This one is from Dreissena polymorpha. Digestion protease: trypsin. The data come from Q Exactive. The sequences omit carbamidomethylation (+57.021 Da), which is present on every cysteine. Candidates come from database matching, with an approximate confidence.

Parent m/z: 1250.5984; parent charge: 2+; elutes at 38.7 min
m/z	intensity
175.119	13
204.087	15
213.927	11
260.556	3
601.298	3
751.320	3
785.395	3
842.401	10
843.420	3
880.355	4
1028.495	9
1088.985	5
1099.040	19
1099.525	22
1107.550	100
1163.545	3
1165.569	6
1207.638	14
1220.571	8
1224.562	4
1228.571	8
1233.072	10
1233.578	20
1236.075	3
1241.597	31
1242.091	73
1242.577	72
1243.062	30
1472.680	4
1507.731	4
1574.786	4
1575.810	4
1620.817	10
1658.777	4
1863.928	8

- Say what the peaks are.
  175.119: y1, 601.298: y5, 751.320: b7, 785.395: y7, 842.401: y8, 880.355: b8, 1028.495: y9, 1099.040: y20-NH3++, 1107.550: y20++, 1163.545: b22++, 1165.569: y10, 1241.597: prec-H2O++, 1242.091: prec-NH3++, 1472.680: b14, 1507.731: y14, 1620.817: y15, 1658.777: b15, 1863.928: y17

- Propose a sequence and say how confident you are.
  GNDHGRNEIGATLHWGPSPSQNR (confidence 99%)

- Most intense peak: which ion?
  At m/z 1107.550 the ion is y20++, which denotes the last 20 residues (HGRNEIGATLHWGPSPSQNR), charge 2+.

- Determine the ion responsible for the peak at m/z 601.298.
  The peak at m/z 601.298 is the ion y5, which here means the last 5 residues (PSQNR), charge 1+.

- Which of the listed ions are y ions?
  y1, y5, y7, y8, y9, y10, y14, y15, y17 and y20.

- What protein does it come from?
  GH16 domain-containing protein (DPMN_188878, A0A9D4DRI8), residues 312 to 334.